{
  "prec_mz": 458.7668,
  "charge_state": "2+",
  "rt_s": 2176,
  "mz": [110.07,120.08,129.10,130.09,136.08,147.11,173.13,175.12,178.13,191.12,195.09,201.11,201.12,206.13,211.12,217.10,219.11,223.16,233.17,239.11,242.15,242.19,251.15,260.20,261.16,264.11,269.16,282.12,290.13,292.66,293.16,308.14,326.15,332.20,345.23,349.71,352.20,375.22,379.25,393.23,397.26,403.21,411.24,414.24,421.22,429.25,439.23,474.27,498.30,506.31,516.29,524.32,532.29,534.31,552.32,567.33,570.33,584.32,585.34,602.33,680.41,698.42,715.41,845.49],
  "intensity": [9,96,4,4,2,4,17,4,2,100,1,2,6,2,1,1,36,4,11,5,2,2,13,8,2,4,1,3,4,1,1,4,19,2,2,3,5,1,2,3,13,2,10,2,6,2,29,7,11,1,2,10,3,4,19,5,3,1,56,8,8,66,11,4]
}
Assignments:
191.12 a2+
120.08 imm F
698.42 y6+
585.34 y5+
219.11 b2+
439.23 LSTH internal
326.15 STH internal
173.13 LS-CO internal
251.15 HL internal
397.26 y3+
498.30 y4+
233.17 FL-CO internal
110.07 imm H
260.20 y2+
680.41 y6-H2O+
201.12 LS internal
239.11 TH internal
352.20 THL internal
567.33 y5-H2O+
147.11 y1+
308.14 STH-H2O internal
845.49 y7+
129.10 y1-H2O+
223.16 HL-CO internal
130.09 y1-NH3+
349.71 y6++
261.16 FL internal
242.19 y2-H2O+
379.25 y3-H2O+
414.24 y7-H2O++
332.20 b3+
211.12 TH-CO internal
Sequence: AFLSTHLK - confident
Chemical formula: C43H69N11O11 | Calculated mass: 915.5178 Da | Precursor mass error: +1.4 ppm | Explained intensity: 82% | Bond coverage: 7 of 7 | Taxon: Homo sapiens | Precursor neutral mass: 915.519 Da

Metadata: Sample from Homo sapiens. Precursor fragmentation: HCD.